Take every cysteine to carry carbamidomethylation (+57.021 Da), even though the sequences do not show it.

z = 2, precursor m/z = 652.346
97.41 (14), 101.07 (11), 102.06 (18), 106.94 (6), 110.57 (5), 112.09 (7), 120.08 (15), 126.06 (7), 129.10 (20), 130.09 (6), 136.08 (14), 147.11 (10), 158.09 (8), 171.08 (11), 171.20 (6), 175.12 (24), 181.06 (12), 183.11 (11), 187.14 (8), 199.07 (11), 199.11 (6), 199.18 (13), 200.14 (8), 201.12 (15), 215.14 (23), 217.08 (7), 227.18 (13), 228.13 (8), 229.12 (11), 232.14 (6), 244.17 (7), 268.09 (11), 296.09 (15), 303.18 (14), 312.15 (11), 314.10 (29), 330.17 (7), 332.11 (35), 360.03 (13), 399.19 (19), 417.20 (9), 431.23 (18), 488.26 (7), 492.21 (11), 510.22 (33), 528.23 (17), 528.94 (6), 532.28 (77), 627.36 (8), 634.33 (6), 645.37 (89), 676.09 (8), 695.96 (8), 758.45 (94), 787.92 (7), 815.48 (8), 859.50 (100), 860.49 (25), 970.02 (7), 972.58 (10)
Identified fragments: immonium Q = 101.07; a1 = 102.06; immonium R-NH3 = 112.09; y1-NH3 = 158.09; y1 = 175.12; LT-CO internal = 187.14; b2-H2O = 199.07; LL-CO internal = 199.18; DL-CO internal = 201.12; LT internal = 215.14; b2 = 217.08; LL internal = 227.18; DL internal = 229.12; y2 = 232.14; y3 = 303.18; DLT-H2O internal = 312.15; b3-H2O = 314.10; DLT internal = 330.17; b3 = 332.11; SDLT internal = 417.20; y4 = 431.23; b5-H2O = 528.23; y5 = 532.28; y6-H2O = 627.36; y6 = 645.37; y7 = 758.45; y8 = 859.50; y9 = 972.58
Candidates, best first:
  ESDLTLLTQAGR (99%)
Neutral mass: 1302.677 Da
Order not fixed by the main ion series: E1-S2

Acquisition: The peptides result from digestion with trypsin. Recorded with HCD fragmentation (instrument: Q Exactive).